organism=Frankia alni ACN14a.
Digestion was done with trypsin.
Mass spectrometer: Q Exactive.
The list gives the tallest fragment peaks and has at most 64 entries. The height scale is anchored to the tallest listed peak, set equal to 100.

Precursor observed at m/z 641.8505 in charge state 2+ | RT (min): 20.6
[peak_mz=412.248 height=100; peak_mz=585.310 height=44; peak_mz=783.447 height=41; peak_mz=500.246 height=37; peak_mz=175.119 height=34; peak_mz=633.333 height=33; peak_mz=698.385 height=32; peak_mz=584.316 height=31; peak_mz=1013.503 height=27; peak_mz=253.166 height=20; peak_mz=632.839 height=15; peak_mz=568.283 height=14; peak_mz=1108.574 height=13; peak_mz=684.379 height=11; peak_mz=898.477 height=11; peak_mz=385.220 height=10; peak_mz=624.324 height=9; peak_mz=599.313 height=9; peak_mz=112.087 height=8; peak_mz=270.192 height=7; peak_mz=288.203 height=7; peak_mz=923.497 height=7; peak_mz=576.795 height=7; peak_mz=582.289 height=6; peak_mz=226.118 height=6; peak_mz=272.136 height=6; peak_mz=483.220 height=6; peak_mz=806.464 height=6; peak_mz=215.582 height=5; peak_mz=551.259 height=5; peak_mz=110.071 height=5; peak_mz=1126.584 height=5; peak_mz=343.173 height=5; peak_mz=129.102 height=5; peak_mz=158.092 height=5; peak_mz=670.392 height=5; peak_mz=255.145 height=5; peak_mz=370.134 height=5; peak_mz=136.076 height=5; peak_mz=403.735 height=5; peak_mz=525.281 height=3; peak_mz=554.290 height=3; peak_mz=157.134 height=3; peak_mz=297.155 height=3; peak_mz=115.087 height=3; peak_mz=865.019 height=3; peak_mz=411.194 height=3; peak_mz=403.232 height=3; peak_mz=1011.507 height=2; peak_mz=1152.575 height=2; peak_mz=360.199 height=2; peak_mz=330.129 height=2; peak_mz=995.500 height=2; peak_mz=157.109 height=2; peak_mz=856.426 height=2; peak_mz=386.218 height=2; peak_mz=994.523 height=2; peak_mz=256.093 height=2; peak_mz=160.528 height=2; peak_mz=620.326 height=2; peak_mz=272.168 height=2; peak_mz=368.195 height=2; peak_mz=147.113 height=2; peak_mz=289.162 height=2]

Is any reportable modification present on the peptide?
Nope.

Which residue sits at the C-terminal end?
Arginine (R).

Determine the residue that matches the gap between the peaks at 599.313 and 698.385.
Difference 99.072, in line with valine (V) (residue mass 99.068).

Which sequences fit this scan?
LRDDVVPQANR
Posterior probability: 90%

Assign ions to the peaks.
R-17 immonium = 112.087, y(1)-18 = 157.109, y(1)-17 = 158.092, y(1) = 175.119, PQ internal = 226.118, b(2)-17 = 253.166, b(2) = 270.192, y(2)-17 = 272.136, y(2) = 289.162, PQA internal = 297.155, DDV internal = 330.129, y(3)-17 = 343.173, y(3) = 360.199, b(3)-17 = 368.195, b(3) = 385.220, b(4)-17 = 483.220, b(4) = 500.246, y(5)-17 = 568.283, y(10)-17(2+) = 576.795, b(5)-17 = 582.289, y(5) = 585.310, b(5) = 599.313, precursor-18(2+) = 632.839, precursor-17(2+) = 633.333, a(6) = 670.392, y(6) = 684.379, b(6) = 698.385, y(7) = 783.447, y(8) = 898.477, b(8) = 923.497, b(9) = 994.523, y(9)-18 = 995.500, y(9) = 1013.503, b(10) = 1108.574, y(10)-17 = 1152.575

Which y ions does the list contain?
y1, y2, y3, y5, y6, y7, y8 and y9.

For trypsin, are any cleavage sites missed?
1 left uncut: after R2.